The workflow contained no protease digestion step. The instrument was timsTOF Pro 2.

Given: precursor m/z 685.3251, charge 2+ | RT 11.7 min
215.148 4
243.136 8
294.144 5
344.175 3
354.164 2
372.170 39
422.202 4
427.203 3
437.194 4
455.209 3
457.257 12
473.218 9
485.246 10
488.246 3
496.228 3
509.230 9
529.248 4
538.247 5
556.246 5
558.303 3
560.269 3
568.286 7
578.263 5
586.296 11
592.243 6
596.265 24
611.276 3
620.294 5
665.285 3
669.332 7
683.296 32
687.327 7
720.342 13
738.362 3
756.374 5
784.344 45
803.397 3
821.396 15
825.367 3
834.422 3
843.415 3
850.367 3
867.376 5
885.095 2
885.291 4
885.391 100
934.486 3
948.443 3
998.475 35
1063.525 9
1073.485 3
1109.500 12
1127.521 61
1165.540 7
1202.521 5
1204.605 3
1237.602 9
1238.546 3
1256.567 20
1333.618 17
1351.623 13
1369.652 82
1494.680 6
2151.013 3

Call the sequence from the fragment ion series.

In neutral form, the 2+ precursor at m/z 685.3251 has a mass of 1368.636 Da.

The y ions, taken from the C-terminus, build up from water plus a proton (19.018):
y2 294.144: +275.126 = a gap that fits F + Q, or K + M(+15.99) (order open)
y3 422.202: +128.058 = Q
y4 509.230: +87.028 = S
y5 596.265: +87.035 = S
y6 683.296: +87.031 = S
y7 784.344: +101.048 = T
y8 885.391: +101.047 = T
y9 998.475: +113.084 = L/I
y10 1127.521: +129.046 = E
y11 1256.567: +129.046 = E
Step from the final y ion to the whole peptide (MH+): 113.08 = L/I

For the b series, read from the N-terminus and start from a proton (1.007):
b2 243.136: +242.129 = a gap that fits E + L/I, or K + N (order open)
b3 372.170: +129.034 = E
b4 485.246: +113.076 = L/I
b5 586.296: +101.050 = T
b6 687.327: +101.031 = T
b 948.443: +261.116 = a gap that fits F + N (order open)
b 1204.605: +256.162 = a gap that fits K + Q (order open)
Gap from the last b ion to MH+ - H2O: 147.03 = M(+15.99)

Across the two ladders, b 1204.605 to the complement of y 294.144: 128.10 = K

The peptide comes out as IEEITTSSSQKM(ox), calculated mass 1368.644 Da. Caveat: nothing in these steps tells L from I.

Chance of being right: 99%
Matched peaks: 243.136 b2, 294.144 y2, 344.175 a3, 354.164 b3-H2O, 372.170 b3, 422.202 y3, 457.257 a4, 473.218 int EEIT, 485.246 b4, 509.230 y4, 558.303 a5, 568.286 b5-H2O, 578.263 y5-H2O, 586.296 b5, 596.265 y5, 665.285 y6-H2O, 669.332 b6-H2O, 683.296 y6, 687.327 b6, 720.342 y7-CH4SO, 756.374 b7-H2O, 784.344 y7, 821.396 y8-CH4SO, 843.415 b8-H2O, 867.376 y8-H2O, 885.391 y8, 934.486 y9-CH4SO, 948.443 b9, 998.475 y9, 1063.525 y10-CH4SO, 1109.500 y10-H2O, 1127.521 y10, 1204.605 b11, 1238.546 y11-H2O, 1256.567 y11, 1369.652 parent